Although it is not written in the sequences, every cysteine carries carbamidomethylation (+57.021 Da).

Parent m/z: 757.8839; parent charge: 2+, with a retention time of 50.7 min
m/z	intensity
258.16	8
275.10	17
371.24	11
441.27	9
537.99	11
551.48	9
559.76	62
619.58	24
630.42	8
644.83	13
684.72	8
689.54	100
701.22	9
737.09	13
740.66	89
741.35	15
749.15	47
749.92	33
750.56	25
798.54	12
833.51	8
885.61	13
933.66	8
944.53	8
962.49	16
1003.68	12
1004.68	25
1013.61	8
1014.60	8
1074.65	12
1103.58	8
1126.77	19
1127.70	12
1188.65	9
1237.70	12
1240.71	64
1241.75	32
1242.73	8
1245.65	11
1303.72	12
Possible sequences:
* HHNIQSPFLYMK | near certain, 99%
Molecular formula: C70H103N19O17S
Monoisotopic mass: 1513.7500 Da
Mass error: +2.1 ppm
Intensity explained: 52%
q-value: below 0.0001
From protein: Uncharacterized protein (NWMN_0685, A0A0H3K7J3)
Position in protein: 64-75
Taxon: Staphylococcus aureus
Observed mass: 1513.753 Da
Stretches of unproven order: P7-L9, M11-K12
Marked peaks: 258.16: b2-NH3 | 275.10: b2 | 371.24: b3-H2O | 441.27: y3 | 537.99: b9^2+ | 619.58: b10^2+ | 630.42: b5 | 689.54: y11^2+ | 749.15: precursor-H2O^2+ | 798.54: y6 | 885.61: y7 | 933.66: a8 | 944.53: b8-NH3 | 1013.61: y8 | 1074.65: b9 | 1126.77: y9 | 1127.70: y9 iso1 | 1237.70: b10 | 1240.71: y10 | 1241.75: y10 iso1

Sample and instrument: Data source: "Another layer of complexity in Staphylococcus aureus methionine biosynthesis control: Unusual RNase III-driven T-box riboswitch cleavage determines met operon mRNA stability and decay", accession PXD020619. organism=Staphylococcus aureus subsp. aureus str. Newman. Recorded for this sample: strain: Newman; material: cells; medium: chemically defined medium without methionine; treatment: methionine addition after methionine deprivation; dose: 10 mM methionine; time: 240 min after methionine addition; method: Orbitrap Elite, label-free. For digestion, trypsin was used. Fragmentation was carried out by CID. Expect fragment mass errors of up to 0.5 m/z.